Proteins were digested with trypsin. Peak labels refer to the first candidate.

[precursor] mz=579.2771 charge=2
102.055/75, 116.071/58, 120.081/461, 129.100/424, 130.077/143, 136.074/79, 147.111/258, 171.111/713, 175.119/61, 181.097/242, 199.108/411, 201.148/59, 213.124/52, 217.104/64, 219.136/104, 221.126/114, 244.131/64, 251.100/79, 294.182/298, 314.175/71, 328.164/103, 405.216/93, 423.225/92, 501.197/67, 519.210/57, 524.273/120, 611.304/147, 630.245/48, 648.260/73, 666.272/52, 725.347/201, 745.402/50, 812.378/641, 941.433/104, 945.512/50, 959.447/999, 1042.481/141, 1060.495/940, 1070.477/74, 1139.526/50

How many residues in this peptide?
10 residues long.

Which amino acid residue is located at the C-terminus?
Lysine, symbol K.

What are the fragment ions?
| m/z | ion |
|---|---|
| 102.055 | imm(E) |
| 120.081 | imm(F) |
| 147.111 | y(1) |
| 171.111 | a(2) |
| 181.097 | b(2)-H2O |
| 199.108 | b(2) |
| 294.182 | y(2) |
| 328.164 | b(3)-H2O |
| 405.216 | y(3)-H2O |
| 423.225 | y(3) |
| 524.273 | y(4) |
| 611.304 | y(5) |
| 725.347 | y(6) |
| 812.378 | y(7) |
| 941.433 | y(8)-H2O |
| 959.447 | y(8) |
| 1042.481 | y(9)-H2O |
| 1060.495 | y(9) |

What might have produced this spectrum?
1) PTFSNSTEFK 0.99

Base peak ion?
It is y(8) at m/z 959.447: the last 8 residues (FSNSTEFK), charge 1+.

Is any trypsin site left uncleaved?
No missed sites.

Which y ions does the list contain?
y1, y2, y3, y4, y5, y6, y7, y8 and y9.

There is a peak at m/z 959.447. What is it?
m/z 959.447 is due to y(8), that is, the last 8 residues (FSNSTEFK), charge 1+.